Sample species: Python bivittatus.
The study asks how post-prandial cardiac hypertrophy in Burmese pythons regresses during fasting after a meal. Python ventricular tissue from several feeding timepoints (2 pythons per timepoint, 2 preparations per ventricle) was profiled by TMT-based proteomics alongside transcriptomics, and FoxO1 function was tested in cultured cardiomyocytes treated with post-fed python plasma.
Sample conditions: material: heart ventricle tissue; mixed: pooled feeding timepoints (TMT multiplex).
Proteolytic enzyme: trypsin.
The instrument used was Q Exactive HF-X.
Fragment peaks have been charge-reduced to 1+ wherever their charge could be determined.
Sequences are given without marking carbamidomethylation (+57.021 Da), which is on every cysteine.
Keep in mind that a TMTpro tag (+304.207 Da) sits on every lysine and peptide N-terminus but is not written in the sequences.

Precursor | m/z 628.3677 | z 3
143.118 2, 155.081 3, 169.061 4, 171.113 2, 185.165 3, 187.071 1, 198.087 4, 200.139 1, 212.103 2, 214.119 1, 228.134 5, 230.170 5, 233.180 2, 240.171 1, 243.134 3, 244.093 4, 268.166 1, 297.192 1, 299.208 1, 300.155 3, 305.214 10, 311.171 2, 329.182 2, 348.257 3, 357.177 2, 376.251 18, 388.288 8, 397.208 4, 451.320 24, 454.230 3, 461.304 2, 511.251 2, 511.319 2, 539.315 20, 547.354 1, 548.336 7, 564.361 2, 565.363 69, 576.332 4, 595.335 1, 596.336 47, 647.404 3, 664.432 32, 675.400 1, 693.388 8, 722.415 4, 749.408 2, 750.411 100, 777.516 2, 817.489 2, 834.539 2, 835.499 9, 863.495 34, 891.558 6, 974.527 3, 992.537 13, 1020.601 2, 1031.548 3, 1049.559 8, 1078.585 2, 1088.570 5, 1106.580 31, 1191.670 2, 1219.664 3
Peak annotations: 143.118 [internal-GL-28], 155.081 [internal-GP], 169.061 [internal-EG-18], 171.113 [internal-GL], 187.071 [internal-EG], 212.103 [internal-GPG], 214.119 [internal-VN], 228.134 [internal-GGL], 243.134 [internal-LE], 244.093 [internal-EGG], 268.166 [internal-PGL], 300.155 [internal-GLE], 305.214 [intact tag], 348.257 [a1], 357.177 [internal-GLEG], 376.251 [b1], 397.208 [internal-PGLE], 451.320 [y1], 454.230 [internal-PGLEG], 511.251 [internal-PGLEGG], 511.319 [a2], 539.315 [b2], 547.354 [y2-18], 548.336 [y2-17], 565.363 [y2], 596.336 [b3], 647.404 [y3-17], 664.432 [y3], 693.388 [b4], 722.415 [a5], 750.411 [b5], 777.516 [y4], 834.539 [y5], 835.499 [a6], 863.495 [b6], 891.558 [y6], 974.527 [b7-18], 992.537 [b7], 1020.601 [y7], 1031.548 [b8-18], 1049.559 [b8], 1078.585 [a9], 1088.570 [b9-18], 1106.580 [b9], 1191.670 [a10], 1219.664 [b10]
Top hit: AYGPGLEGGLVNK
Reliability: confident, 99%
Other contenders: -
Formula: C73[13C]14H141N17[15N]4O24
Monoisotopic mass: 1882.0809 Da
Share of listed intensity explained: 92%
Backbone bonds with an ion: 12 of 12
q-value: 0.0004
From protein: Filamin-C (FLNC, A0A9F5IMK9)
Residues: 1358-1370
Protein's organism: Python bivittatus
Residues whose order the peaks leave open: none